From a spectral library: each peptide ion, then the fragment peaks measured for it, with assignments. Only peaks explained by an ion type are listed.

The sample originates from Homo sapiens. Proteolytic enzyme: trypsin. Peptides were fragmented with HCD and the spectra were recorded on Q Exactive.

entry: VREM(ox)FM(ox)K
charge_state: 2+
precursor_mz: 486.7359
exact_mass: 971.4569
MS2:
101.108 (1.0) imm. K
102.055 (1.7) imm. E
120.081 (8.6) imm. F
129.102 (39.8) y1-H2O
130.086 (13.9) y1-NH3
147.113 (20.4) y1
230.150 (5.9) y2-CH4SO
239.150 (6.4) b2-NH3
256.176 (4.4) b2
266.630 (4.0) b4++
294.148 (4.2) y2
340.164 (1.7) b5++
357.224 (4.7) a3
368.192 (1.1) b3-NH3
377.218 (1.3) y3-CH4SO
385.218 (4.4) b3
454.735 (100.0) parent-CH4SO++
468.254 (4.5) b4-CH4SO
477.729 (1.6) parent-H2O++
532.254 (11.3) b4
615.324 (12.9) b5-CH4SO
651.327 (15.6) a5
653.295 (2.2) y5-CH4SO
679.321 (14.9) b5
762.360 (14.4) b6-CH4SO
826.357 (4.7) b6
Probability: 0.99

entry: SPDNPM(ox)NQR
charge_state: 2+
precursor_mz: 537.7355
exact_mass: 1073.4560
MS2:
157.097 (62.2) a2
158.092 (8.9) y1-NH3
175.119 (46.9) y1
185.092 (32.2) b2
282.108 (36.5) b3-H2O
299.158 (8.0) y5-CH4SO++
300.118 (48.2) b3
303.177 (8.3) y2
327.129 (26.0) internal-PDN
331.156 (21.7) y5++
386.166 (5.5) a4
397.133 (6.0) b4-NH3
414.162 (31.5) b4
417.219 (8.1) y3
462.218 (6.5) y8-CH4SO++
485.706 (4.4) y8-NH3++
494.218 (32.1) y8++
505.734 (18.5) parent-CH4SO++
511.209 (5.2) b5
528.728 (19.4) parent-H2O++
564.255 (9.3) y4
597.308 (94.6) y5-CH4SO
661.308 (100.0) y5
711.351 (28.3) y6-CH4SO
775.347 (39.5) y6
826.380 (37.4) y7-CH4SO
890.374 (54.6) y7
Probability: 0.99